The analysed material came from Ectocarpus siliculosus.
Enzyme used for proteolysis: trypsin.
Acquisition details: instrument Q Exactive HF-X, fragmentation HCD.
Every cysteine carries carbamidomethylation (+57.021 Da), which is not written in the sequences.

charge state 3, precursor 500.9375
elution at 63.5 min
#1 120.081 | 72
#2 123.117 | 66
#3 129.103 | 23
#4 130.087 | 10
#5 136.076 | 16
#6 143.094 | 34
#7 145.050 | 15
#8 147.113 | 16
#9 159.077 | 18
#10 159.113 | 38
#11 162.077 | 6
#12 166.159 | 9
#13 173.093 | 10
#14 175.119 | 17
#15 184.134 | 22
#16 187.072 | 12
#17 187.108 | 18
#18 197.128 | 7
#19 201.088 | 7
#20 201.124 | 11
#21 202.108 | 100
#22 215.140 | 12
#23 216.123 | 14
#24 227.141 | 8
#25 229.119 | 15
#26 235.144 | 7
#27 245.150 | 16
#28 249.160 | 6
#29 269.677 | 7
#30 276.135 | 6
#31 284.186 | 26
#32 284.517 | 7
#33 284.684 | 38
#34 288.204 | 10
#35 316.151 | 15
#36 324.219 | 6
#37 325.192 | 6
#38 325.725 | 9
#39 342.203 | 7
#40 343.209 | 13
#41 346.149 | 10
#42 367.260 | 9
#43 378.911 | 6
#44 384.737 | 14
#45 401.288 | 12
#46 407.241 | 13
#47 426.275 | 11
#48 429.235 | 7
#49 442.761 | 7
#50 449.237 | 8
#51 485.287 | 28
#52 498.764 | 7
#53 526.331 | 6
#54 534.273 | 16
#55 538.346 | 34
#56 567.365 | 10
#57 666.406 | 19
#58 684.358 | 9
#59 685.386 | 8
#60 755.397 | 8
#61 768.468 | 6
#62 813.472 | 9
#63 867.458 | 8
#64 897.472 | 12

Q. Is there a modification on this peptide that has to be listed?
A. No reportable modification.

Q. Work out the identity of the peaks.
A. 120.081: immonium F, 136.076: immonium Y, 175.119: y1, 201.124: a2, 229.119: b2, 342.203: b3, 343.209: y3, 449.237: y9++, 684.358: y6, 755.397: y7, 897.472: y9

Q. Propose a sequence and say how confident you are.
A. LDLYVAAAGFHPAR
Confidence in the match: 0.99
Not ruled out: nothing close